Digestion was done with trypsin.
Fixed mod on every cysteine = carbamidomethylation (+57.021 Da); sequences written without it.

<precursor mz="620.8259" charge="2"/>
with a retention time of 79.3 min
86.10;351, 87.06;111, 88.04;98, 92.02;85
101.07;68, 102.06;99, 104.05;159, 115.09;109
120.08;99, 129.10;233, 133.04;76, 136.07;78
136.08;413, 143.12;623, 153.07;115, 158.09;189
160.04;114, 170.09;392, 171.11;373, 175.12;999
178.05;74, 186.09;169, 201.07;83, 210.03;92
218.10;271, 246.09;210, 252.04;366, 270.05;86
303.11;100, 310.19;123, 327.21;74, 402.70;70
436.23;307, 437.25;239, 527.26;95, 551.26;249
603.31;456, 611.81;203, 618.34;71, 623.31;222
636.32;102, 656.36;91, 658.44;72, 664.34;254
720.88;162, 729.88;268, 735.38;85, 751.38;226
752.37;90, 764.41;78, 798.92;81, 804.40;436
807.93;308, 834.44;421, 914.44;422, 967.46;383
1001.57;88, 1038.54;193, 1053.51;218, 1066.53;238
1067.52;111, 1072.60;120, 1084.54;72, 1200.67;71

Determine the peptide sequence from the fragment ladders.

Charge 2+ and m/z 620.8259 put the neutral mass of the precursor at 1239.637 Da.

Beginning at water plus a proton (19.018), read the y ions from the C-terminus:
y1 175.12: +156.10 = R
y3 437.25: +262.13 = a gap, perhaps V + Y
y? 623.31: +186.06 = a gap, perhaps W, or A + D, or E + G
y? 751.38: +128.07 = Q
y? 914.44: +163.06 = Y
Final y -> MH+: 326.20 = residues left unassigned

b series from the N-terminal end, starting value H+ (1.007):
b2 171.11: +170.10 = a gap, perhaps A + V, or G + L/I
b3 327.21: +156.10 = R
b5 618.34: +291.13 = a gap, perhaps Q + Y
b? 804.40: +186.06 = a gap, perhaps W, or A + D, or E + G
b? 967.46: +163.06 = Y
b? 1066.53: +99.07 = V
Difference between MH+ less water and the last b ion: 156.10 = R

What the steps support is <gap 170.10>RYQ<gap 186.06>YVR; they leave the rest open.

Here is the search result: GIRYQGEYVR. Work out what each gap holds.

GI accounts for the 170.10 gap (calc. 170.106).
GE accounts for the 186.06 gap (calc. 186.064).
The peptide's calculated mass is 1239.636 Da.

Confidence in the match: secure, 99%
Peak labels: immonium L/I 86.10 | immonium Q 101.07 | immonium E 102.06 | immonium Y 136.08 | a2 143.12 | y1-NH3 158.09 | b2 171.11 | y1 175.12 | internal QG 186.09 | b3-NH3 310.19 | b3 327.21 | b7²⁺ 402.70 | y3 437.25 | y8-NH3²⁺ 527.26 | parent-H2O²⁺ 611.81 | b5 618.34 | y5 623.31 | y6 751.38 | b7 804.40 | y7 914.44 | b8 967.46 | a9 1038.54 | y8-NH3 1053.51 | b9 1066.53